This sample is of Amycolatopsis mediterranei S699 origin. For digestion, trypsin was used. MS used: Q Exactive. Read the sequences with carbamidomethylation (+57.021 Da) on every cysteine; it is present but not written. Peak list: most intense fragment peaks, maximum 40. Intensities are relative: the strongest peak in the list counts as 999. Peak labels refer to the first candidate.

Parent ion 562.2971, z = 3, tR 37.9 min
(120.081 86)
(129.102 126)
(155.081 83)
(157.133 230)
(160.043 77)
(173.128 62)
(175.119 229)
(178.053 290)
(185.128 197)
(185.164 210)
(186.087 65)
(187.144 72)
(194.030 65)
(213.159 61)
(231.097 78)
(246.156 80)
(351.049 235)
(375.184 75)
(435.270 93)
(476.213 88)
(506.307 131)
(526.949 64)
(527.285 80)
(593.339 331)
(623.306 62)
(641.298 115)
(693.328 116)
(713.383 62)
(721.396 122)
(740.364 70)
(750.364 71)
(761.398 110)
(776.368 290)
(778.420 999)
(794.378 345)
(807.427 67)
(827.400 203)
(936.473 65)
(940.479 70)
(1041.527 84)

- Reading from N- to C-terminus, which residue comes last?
  It is arginine (R).

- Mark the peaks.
  120.08 is immonium F, 175.12 is y1, 185.16 is a2, 186.09 is int. GQ, 213.16 is b2, 435.27 is y3, 506.31 is y4, 593.34 is y5, 693.33 is b7, 721.40 is y6, 761.40 is y7-NH3, 776.37 is b8-H2O, 778.42 is y7, 794.38 is b8

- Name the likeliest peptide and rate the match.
  VIGHDGNTIGQSAFLR (firm)
Probable second peptide in the scan: ALVTEETLSVEEHAR, 3+, precursor 561.96. Ions: 185.13 is b2, 246.16 is y2, 641.30 is y5, 740.36 is y6, 827.40 is y7, 940.48 is y8, 1041.53 is y9